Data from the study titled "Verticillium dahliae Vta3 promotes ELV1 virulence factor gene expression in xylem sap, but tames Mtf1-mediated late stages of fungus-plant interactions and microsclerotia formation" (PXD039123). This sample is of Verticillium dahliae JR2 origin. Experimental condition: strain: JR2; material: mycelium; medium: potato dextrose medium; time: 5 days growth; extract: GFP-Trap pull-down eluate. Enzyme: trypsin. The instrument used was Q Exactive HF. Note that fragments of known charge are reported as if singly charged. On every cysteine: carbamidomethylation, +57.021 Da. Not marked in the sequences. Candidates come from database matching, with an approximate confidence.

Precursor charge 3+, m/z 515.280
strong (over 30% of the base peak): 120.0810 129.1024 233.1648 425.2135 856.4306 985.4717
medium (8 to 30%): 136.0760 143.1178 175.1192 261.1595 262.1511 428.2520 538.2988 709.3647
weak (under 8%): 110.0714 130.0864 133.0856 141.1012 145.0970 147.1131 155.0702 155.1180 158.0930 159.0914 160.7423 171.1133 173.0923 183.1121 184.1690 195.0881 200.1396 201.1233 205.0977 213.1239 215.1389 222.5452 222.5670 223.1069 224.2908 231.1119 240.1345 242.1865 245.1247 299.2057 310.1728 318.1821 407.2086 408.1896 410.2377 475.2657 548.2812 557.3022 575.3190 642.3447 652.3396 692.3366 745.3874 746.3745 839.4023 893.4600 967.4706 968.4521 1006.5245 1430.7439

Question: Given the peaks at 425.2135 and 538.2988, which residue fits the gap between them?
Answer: They sit 113.0853 apart, and that matches leucine or isoleucine (L/I) (residue mass 113.0841).

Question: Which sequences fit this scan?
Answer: LFGLKEFGNIYSR - confident

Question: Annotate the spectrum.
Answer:
120.0810  immonium F
136.0760  immonium Y
143.1178  int GL-CO
158.0930  y1-NH3
171.1133  int GL
175.1192  y1
205.0977  int FG
233.1648  a2
242.1865  int LK
245.1247  y2-NH3
261.1595  b2
262.1511  y2
299.2057  int GLK
318.1821  b3
407.2086  y3-H2O
408.1896  y3-NH3
425.2135  y3
428.2520  int GLKE
538.2988  y4
548.2812  y9-H2O++
642.3447  y11++
652.3396  y5
692.3366  y6-NH3
709.3647  y6
839.4023  y7-NH3
856.4306  y7
967.4706  y8-H2O
968.4521  y8-NH3
985.4717  y8
1006.5245  b9
1430.7439  y12

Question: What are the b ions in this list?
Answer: b2, b3 and b9.

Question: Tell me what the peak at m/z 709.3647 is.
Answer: m/z 709.3647: y6, the last 6 residues (GNIYSR), charge 1+.

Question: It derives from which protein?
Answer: O-acetylhomoserine aminocarboxypropyltransferase (BJF96_g5027, A0A2J8F474), residues 48 to 60.